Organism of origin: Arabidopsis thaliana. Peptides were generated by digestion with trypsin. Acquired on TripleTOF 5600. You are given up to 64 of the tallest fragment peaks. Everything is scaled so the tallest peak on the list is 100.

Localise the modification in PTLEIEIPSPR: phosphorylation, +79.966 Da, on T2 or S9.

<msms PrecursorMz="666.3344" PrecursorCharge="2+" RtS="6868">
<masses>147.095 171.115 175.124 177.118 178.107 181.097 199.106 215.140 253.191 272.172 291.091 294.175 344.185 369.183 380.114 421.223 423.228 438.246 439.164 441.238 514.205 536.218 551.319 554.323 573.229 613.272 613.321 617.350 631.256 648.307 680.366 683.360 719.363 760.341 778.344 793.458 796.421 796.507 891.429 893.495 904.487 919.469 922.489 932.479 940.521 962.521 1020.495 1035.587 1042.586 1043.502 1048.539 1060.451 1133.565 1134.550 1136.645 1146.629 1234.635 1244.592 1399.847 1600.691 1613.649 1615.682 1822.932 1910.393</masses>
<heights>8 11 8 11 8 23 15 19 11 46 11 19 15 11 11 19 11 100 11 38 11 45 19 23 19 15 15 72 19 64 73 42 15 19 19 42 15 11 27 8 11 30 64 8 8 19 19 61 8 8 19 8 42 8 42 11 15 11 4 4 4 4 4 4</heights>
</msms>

The signal assigned to y4 at 536.218, b6 at 683.360 and y9 at 1133.565 is compatible with S9 and not with T2. Localized to S9: PTLEIEIPS[Phospho]PR.

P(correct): 99%
Peaks accounted for: 171.12 [a2]; 181.10 [b2-H2O]; 199.11 [b2]; 215.14 [internal-TL]; 272.17 [y2]; 423.23 [b4-H2O]; 438.25 [y4-H3PO4]; 439.16 [y3]; 441.24 [b4]; 536.22 [y4]; 551.32 [y5-H3PO4]; 554.32 [b5]; 617.35 [precursor-H3PO4^2+]; 680.37 [y6-H3PO4]; 683.36 [b6]; 760.34 [y6-H2O]; 778.34 [y6]; 793.46 [y7-H3PO4]; 891.43 [y7]; 893.50 [b8]; 922.49 [y8-H3PO4]; 962.52 [b9-H3PO4]; 1020.50 [y8]; 1035.59 [y9-H3PO4]; 1133.57 [y9]; 1136.65 [y10-H3PO4]